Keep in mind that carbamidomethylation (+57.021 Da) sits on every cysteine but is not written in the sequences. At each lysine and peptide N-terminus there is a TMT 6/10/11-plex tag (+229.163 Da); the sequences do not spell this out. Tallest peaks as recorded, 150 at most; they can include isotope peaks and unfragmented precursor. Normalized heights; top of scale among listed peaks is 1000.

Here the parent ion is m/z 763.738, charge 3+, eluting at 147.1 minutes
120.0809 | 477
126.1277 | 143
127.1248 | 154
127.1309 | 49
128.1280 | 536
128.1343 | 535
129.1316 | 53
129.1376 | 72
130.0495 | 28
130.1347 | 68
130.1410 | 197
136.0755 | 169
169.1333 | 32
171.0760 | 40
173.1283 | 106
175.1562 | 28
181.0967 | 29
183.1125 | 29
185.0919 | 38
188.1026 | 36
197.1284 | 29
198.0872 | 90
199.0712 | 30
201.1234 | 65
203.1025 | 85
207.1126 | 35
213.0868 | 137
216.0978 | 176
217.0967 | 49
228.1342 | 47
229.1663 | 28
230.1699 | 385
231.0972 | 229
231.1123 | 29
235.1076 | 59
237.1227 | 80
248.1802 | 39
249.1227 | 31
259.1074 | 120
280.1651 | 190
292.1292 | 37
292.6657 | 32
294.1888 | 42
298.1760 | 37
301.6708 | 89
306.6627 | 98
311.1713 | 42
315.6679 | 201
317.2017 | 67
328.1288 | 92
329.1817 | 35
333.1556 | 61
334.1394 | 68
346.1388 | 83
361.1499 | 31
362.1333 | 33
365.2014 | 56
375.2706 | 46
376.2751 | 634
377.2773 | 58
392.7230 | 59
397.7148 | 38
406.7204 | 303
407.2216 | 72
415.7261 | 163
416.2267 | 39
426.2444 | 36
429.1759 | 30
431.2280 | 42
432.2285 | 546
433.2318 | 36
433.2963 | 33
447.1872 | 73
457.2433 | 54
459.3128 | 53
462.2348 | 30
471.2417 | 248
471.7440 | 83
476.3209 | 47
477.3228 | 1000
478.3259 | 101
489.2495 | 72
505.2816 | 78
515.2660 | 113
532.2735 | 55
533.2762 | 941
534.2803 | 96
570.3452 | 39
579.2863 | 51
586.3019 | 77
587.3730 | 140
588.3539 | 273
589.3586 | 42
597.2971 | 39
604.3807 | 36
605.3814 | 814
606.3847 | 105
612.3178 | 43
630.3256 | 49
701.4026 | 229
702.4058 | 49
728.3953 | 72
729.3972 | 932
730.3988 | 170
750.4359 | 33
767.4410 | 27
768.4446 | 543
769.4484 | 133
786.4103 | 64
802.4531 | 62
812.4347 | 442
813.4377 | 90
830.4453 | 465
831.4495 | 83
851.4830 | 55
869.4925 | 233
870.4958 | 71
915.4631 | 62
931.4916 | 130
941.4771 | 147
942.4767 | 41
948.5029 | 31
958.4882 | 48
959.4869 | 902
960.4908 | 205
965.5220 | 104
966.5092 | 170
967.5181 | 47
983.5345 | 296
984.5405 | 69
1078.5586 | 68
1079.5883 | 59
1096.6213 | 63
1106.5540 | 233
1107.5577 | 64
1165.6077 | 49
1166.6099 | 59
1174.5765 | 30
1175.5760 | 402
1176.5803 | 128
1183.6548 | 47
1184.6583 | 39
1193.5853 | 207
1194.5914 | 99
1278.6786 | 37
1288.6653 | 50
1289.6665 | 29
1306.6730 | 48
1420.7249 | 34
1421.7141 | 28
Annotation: y1 +K = 376.2751, y2 +T = 477.3228, y3 +Q = 605.3814, y4 +Y = 768.4446, y5 +T = 869.4925, y6 +N = 983.5345, y7 +L = 1096.6213, y8 +S = 1183.6548, b1 +S = 317.2017, b2 +D = 432.2285, b3 +T = 533.2762, b4 +P = 630.3256, b5 +V = 729.3972, b6 +T = 830.4453, b7 +E = 959.4869, b8 +F = 1106.5540, b9 +S = 1193.5853, b10 +L = 1306.6730, b11 +N = 1420.7249, y2-H2O = 459.3128, y3-H2O = 587.3730, y3-NH3 = 588.3539, y3-H2O(2+) = 294.1888, y4-H2O = 750.4359, y5-H2O = 851.4830, y5-H2O(2+) = 426.2444, y6-H2O = 965.5220, y6-NH3 = 966.5092, y7-NH3 = 1079.5883, b3-H2O = 515.2660, b4-H2O = 612.3178, b6-H2O = 812.4347, b7-H2O = 941.4771, b9-H2O = 1175.5760, b10-H2O = 1288.6653, a3 = 505.2816, a5 = 701.4026, a6 = 802.4531, a7 = 931.4916, a8 = 1078.5586, a10 = 1278.6786, internal-PV-CO = 169.1333, internal-VT-CO = 173.1283, internal-VT-H2O = 183.1125, internal-NT-CO = 188.1026, internal-PV = 197.1284, internal-NT-H2O = 198.0872, internal-VT = 201.1234, internal-TE-CO = 203.1025, internal-FS-CO = 207.1126, internal-TE-H2O = 213.0868, internal-NT = 216.0978, internal-FS-H2O = 217.0967, internal-LN = 228.1342, internal-TE = 231.0972, internal-FS = 235.1076, internal-TPV-H2O = 280.1651, internal-YQ = 292.1292, internal-TPV = 298.1760, internal-LNT-H2O = 311.1713, internal-LNT = 329.1817, internal-FSLN = 462.2348, imm. F = 120.0809, imm. Y = 136.0755, tag ion = 230.1699, reporter ion = 126.1277, reporter ion = 127.1248, reporter ion = 127.1309, reporter ion = 128.1280, reporter ion = 128.1343, reporter ion = 129.1316, reporter ion = 129.1376, reporter ion = 130.1347, reporter ion = 130.1410, y1+i = 377.2773, b2+i = 433.2318, y2+i = 478.3259, b3+i = 534.2803, y3-NH3+i = 589.3586, y3+i = 606.3847, a5+i = 702.4058, b5+i = 730.3988, y4+i = 769.4484, b6-H2O+i = 813.4377, b6+i = 831.4495, y5+i = 870.4958, b7-H2O+i = 942.4767, b7+i = 960.4908, y6-NH3+i = 967.5181, y6+i = 984.5405, b8+i = 1107.5577, b9-H2O+i = 1176.5803, y8+i = 1184.6583, b9+i = 1194.5914, b10-H2O+i = 1289.6665
Shortlist:
1. SDTPVTEFSLNTYQTK (prob. 0.99)
Elemental formula: C96[13C]8H163N21[15N]2O34
Calculated monoisotopic mass: 2288.1942 Da
Matched intensity: 83%
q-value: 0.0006
Source protein: Collagen alpha-3(VI) chain (COL6A3, P12111)
Organism: Homo sapiens
Precursor neutral mass: 2288.192 Da
Cleavage: one end was not made by the enzyme

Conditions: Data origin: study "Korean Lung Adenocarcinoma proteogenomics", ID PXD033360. The sample analysed here came from Homo sapiens. Recorded for this sample: material: lung tissue; clinical group: never-smoker lung adenocarcinoma without EGFR or ALK alteration; extract: tryptic peptides, high-pH reversed-phase fraction, global proteome; fraction: 10. Cleaved with trypsin. Run on Q Exactive, fragmented with HCD.